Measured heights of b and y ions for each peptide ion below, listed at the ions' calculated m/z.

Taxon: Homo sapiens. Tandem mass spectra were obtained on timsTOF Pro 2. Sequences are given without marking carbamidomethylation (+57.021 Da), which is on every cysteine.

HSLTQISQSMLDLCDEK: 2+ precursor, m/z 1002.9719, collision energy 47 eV
391.182 59 y3
664.297 40 y5
680.373 66 b6
892.408 45 y7
982.495 96 b9
1023.449 5 y8
1238.539 100 y10

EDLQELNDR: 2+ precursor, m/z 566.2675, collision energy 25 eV
245.077 15 b2
290.146 12 y2
358.161 11 b3
404.189 9 y3
486.219 7 b4
517.273 33 y4
615.262 10 b5
646.315 100 y5
728.346 8 b6
774.374 21 y6
887.458 7 y7
1002.485 11 y8

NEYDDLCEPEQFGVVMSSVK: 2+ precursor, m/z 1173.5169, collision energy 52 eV
522.183 64 b4
551.286 47 y5
637.210 61 b5
650.354 32 y6
750.294 100 b6
806.444 34 y8
910.325 27 b7
953.512 66 y9
1039.367 15 b8
1081.571 29 y10
1307.666 26 y12
1436.709 14 y13

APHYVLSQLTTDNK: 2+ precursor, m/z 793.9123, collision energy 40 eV
306.156 67 b3
469.219 40 b4
477.230 100 y4
568.288 85 b5
681.372 45 b6
691.362 50 y6
768.404 80 b7
819.421 34 y7
906.453 57 y8
1009.547 82 b9
1019.537 48 y9
1110.594 28 b10
1118.605 24 y10
1326.669 56 b12

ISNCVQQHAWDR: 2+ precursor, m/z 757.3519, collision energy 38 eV
290.146 43 y2
475.197 53 b4
476.225 80 y3
547.262 43 y4
574.265 19 b5
684.321 86 y5
702.324 17 b6
812.380 42 y6
830.383 84 b7
940.438 100 y7
967.441 56 b8
1038.479 71 b9
1039.507 32 y8
1224.558 19 b10

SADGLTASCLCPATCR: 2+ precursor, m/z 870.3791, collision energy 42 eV
331.125 20 b4
335.150 24 y2
436.197 19 y3
444.209 31 b5
545.257 100 b6
604.287 68 y5
616.294 34 b7
703.326 18 b8
764.318 35 y6
863.356 18 b9
877.402 25 y7
976.440 27 b10
1037.432 20 y8
1124.465 14 y9
1195.502 11 y10
1296.549 40 y11

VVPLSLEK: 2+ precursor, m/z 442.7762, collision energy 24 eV
296.197 62 b3
409.281 62 b4
476.271 100 y4
496.313 32 b5
589.356 42 y5
609.397 40 b6
686.408 48 y6
738.440 70 b7
785.477 41 y7

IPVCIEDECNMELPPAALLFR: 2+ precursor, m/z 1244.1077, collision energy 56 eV
583.327 42 b5
619.393 61 y5
827.397 100 b7
884.535 42 y8
997.619 42 y9
1361.553 7 b11
1371.745 16 y12

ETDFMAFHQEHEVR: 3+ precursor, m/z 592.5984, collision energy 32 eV
346.124 47 b3
403.230 44 y3
467.728 61 y7^2
540.289 39 y4
541.262 53 y8^2
576.781 100 y9^2
642.301 84 y10^2
669.331 26 y5
687.283 44 b11^2
715.835 39 y11^2
773.349 45 y12^2
797.390 71 y6
823.873 54 y13^2
934.449 30 y7
1081.517 27 y8
1152.554 44 y9
1283.595 24 y10

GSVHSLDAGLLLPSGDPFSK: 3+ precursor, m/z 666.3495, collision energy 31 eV
412.698 51 b9^2
417.703 56 y8^2
469.241 91 b10^2
478.266 72 y4
525.783 95 b11^2
593.293 64 y5
650.314 36 y6
696.331 33 b7
737.346 59 y7
767.368 46 b8
824.390 48 b9
834.399 100 y8
877.460 39 y17^2
937.474 80 b10
947.483 49 y9
1050.558 86 b11
1060.567 73 y10
1163.642 18 b12

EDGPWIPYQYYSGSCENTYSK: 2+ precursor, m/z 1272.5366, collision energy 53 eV
397.208 87 y3
585.230 67 b5
698.314 100 b6
741.341 35 y6
795.367 45 b7
901.372 58 y7
1045.426 50 y9
1132.458 24 y10
1295.521 23 y11

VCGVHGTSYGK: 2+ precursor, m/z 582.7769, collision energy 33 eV
317.128 98 b3
454.230 92 y4
610.277 100 b6
612.299 57 y6
749.358 80 y7
798.356 45 b8
905.448 68 y9

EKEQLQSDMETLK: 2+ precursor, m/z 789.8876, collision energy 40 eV
387.187 74 b3
490.287 95 y4
515.246 76 b4
621.328 79 y5
628.330 72 b5
736.355 80 y6
756.389 89 b6
823.387 87 y7
951.445 61 y8
958.448 44 b8
1064.529 41 y9
1089.488 24 b9
1192.588 10 y10
1321.630 100 y11